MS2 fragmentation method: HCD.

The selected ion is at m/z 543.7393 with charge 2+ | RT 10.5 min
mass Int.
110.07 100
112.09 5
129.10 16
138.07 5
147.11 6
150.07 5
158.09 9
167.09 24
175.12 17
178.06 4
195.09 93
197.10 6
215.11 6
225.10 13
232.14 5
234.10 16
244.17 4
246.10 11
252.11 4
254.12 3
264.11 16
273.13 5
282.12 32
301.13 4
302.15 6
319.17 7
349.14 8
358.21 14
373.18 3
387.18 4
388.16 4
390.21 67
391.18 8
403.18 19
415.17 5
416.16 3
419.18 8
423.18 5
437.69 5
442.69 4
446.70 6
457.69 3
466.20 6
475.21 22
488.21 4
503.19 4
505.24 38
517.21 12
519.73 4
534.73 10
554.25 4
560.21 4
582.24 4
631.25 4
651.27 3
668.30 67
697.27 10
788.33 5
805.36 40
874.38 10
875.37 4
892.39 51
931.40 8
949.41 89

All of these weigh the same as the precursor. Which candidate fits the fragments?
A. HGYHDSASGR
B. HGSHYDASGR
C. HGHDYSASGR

B fits best. Tally of matched b and y ions: 11 for A, 18 for B and 11 for C.

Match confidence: confident
Peak assignments:
  110.07 immonium H
  112.09 immonium R-NH3
  158.09 y1-NH3
  167.09 a2
  175.12 y1
  195.09 b2
  197.10 int SH-CO
  215.11 y2-NH3
  225.10 int SH
  232.14 y2
  254.12 a3
  264.11 b3-H2O
  273.13 int HY-CO
  282.12 b3
  301.13 int HY
  302.15 y3-NH3
  319.17 y3
  349.14 b6++
  388.16 int SHY
  390.21 y4
  391.18 a4
  403.18 y7++
  416.16 int HYD
  419.18 b4
  437.69 y8-H2O++
  446.70 y8++
  466.20 y9-H2O++
  475.21 y9++
  488.21 y5-NH3
  503.19 int SHYD
  505.24 y5
  534.73 precursor-H2O++
  554.25 a5
  582.24 b5
  651.27 y6-NH3
  668.30 y6
  697.27 b6
  788.33 y7-NH3
  805.36 y7
  874.38 y8-H2O
  875.37 y8-NH3
  892.39 y8
  931.40 y9-H2O
  949.41 y9